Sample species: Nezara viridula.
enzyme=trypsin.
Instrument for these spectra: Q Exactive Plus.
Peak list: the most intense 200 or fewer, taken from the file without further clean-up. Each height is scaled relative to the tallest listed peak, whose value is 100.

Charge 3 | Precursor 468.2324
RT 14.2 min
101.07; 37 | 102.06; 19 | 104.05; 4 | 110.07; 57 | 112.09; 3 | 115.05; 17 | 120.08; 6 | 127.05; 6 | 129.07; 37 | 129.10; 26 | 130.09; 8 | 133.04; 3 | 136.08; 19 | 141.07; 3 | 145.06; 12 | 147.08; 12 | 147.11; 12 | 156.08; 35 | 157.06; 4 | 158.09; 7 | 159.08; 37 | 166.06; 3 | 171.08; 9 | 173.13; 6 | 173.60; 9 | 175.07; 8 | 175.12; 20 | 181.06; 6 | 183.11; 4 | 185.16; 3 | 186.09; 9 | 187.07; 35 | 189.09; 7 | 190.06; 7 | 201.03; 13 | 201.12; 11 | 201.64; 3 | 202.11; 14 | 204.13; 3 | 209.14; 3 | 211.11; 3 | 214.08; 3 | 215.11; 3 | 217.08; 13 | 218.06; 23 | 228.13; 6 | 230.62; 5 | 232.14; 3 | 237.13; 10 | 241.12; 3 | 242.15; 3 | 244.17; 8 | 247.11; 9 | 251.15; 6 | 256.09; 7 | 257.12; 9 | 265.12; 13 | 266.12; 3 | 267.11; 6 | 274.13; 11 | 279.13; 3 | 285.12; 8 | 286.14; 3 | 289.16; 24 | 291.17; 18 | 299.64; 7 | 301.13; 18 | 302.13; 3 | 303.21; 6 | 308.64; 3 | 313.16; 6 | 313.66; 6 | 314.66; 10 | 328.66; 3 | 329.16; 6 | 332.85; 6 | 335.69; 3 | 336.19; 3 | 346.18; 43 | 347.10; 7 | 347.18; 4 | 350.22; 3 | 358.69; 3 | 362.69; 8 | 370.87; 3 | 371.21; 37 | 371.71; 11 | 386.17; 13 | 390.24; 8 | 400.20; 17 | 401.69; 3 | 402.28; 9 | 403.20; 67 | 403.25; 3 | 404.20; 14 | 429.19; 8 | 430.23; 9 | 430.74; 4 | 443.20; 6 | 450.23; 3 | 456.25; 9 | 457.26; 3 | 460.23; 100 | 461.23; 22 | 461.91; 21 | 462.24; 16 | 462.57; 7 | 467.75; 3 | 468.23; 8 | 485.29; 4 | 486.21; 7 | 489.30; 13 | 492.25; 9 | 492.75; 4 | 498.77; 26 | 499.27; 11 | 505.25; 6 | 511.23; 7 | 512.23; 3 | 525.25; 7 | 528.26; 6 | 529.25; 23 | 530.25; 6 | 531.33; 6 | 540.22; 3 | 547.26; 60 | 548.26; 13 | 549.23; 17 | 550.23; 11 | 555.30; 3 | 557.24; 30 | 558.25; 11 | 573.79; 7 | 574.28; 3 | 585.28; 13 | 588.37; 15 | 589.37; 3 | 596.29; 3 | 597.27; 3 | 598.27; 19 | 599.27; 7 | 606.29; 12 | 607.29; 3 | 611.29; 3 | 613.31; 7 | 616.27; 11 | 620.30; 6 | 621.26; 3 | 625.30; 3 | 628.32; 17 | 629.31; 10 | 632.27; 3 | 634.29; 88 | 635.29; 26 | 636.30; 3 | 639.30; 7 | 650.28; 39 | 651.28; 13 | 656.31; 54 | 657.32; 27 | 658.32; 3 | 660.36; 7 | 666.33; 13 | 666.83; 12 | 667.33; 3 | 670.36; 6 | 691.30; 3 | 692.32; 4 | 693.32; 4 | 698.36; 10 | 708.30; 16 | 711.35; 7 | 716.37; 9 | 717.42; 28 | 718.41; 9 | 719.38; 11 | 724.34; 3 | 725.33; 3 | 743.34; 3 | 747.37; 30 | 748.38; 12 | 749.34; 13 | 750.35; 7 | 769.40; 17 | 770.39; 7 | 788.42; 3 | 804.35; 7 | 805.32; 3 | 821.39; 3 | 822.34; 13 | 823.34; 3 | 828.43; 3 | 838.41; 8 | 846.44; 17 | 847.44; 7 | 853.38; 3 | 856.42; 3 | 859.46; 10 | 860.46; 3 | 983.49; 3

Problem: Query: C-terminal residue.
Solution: Arginine (R)

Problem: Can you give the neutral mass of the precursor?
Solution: The expression (m/z − 1.00728) × 3 evaluates to 1401.675 Da.

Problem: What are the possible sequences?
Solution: AGQYHVISSGGGGGR (0.99)

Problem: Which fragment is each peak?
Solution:
| m/z | ion |
|---|---|
| 101.07 | a2 |
| 110.07 | imm H |
| 112.09 | imm R-NH3 |
| 115.05 | int. GG |
| 127.05 | int. SG-H2O |
| 129.07 | b2 |
| 136.08 | imm Y |
| 145.06 | int. SG |
| 147.08 | int. SS-CO |
| 157.06 | int. SS-H2O |
| 158.09 | y1-NH3 |
| 173.13 | int. IS-CO |
| 173.60 | y4(2+) |
| 175.07 | int. SS |
| 175.12 | y1 |
| 183.11 | int. IS-H2O |
| 186.09 | int. GQ |
| 201.12 | int. IS |
| 202.11 | y5(2+) |
| 209.14 | int. HV-CO |
| 215.11 | y2-NH3 |
| 230.62 | y6(2+) |
| 232.14 | y2 |
| 237.13 | int. HV |
| 257.12 | b3 |
| 274.13 | y7(2+) |
| 279.13 | b5(2+) |
| 289.16 | y3 |
| 301.13 | int. YH |
| 302.13 | int. YH+i |
| 308.64 | y8-H2O(2+) |
| 328.66 | b6(2+) |
| 329.16 | y4-NH3 |
| 346.18 | y4 |
| 347.18 | y4+i |
| 350.22 | int. HVI |
| 400.20 | int. YHV |
| 403.20 | y5 |
| 404.20 | y5+i |
| 429.19 | int. QYH |
| 443.20 | y6-NH3 |
| 460.23 | y6 |
| 461.23 | y6+i |
| 486.21 | int. GQYH |
| 492.25 | y11(2+) |
| 492.75 | y11(2+)+i |
| 528.26 | int. QYHV |
| 529.25 | b11(2+) |
| 540.22 | b5-NH3 |
| 547.26 | y7 |
| 548.26 | y7+i |
| 557.24 | b5 |
| 558.25 | b5+i |
| 573.79 | y12(2+) |
| 616.27 | y8-H2O |
| 628.32 | a6 |
| 634.29 | y8 |
| 635.29 | y8+i |
| 636.30 | y8+2i |
| 656.31 | b6 |
| 657.32 | b6+i |
| 658.32 | b6+2i |
| 666.33 | y14(2+) |
| 666.83 | y14(2+)+i |
| 667.33 | y14(2+)+2i |
| 747.37 | y9 |
| 748.38 | y9+i |
| 769.40 | b7 |
| 770.39 | b7+i |
| 828.43 | y10-H2O |
| 838.41 | b8-H2O |
| 846.44 | y10 |
| 847.44 | y10+i |
| 856.42 | b8 |
| 983.49 | y11 |
Another precursor seems to contribute: GC[Carbamidomethyl]EVVVSGK (2+, m/z 467.74): y1 147.11, y2 204.13, b2 218.06, y3 291.17, b3 347.10, y4 390.24, y5 489.30, y6 588.37, y7 717.42